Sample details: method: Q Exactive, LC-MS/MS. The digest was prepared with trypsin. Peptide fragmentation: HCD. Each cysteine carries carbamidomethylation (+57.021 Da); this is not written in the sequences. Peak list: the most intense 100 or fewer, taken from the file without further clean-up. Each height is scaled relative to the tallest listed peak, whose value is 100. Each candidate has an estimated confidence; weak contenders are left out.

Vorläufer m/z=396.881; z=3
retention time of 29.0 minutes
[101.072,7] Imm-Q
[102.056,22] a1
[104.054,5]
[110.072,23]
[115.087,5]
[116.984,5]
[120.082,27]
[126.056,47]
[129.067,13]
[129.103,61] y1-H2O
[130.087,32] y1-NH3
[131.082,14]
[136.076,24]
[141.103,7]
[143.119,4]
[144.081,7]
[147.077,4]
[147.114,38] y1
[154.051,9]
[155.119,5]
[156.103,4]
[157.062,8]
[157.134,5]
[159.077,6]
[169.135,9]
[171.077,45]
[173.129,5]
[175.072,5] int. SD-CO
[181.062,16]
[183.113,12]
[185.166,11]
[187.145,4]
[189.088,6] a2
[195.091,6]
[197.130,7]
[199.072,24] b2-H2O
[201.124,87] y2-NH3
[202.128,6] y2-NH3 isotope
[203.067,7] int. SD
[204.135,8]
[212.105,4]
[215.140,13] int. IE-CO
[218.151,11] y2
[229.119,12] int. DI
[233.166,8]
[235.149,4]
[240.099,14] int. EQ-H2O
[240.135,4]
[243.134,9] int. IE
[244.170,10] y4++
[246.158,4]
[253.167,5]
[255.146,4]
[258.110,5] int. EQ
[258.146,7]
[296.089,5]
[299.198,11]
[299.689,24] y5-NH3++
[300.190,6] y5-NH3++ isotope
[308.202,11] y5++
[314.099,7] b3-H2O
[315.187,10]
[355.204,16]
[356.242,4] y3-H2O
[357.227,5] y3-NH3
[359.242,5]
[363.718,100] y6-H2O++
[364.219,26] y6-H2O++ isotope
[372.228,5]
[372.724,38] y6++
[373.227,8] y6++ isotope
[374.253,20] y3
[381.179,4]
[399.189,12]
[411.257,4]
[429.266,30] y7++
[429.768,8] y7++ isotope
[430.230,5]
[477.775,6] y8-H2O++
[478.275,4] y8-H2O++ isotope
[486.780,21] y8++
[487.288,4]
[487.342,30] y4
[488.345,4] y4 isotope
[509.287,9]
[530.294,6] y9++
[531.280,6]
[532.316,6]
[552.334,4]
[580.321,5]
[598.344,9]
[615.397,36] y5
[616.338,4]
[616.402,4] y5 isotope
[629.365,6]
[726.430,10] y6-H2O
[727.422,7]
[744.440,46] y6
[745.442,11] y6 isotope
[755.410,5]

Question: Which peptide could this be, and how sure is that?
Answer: ESDIEQLRAK, probability 99%

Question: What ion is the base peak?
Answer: mz=363.718; ion=y6-H2O++; description=the last 6 residues (EQLRAK), charge 2+ after loss of water

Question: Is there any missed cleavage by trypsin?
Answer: Count: 1. Location: after R8.

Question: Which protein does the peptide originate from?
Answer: Rho-associated protein kinase 1 (ROCK1, Q13464), residues 1084 to 1093.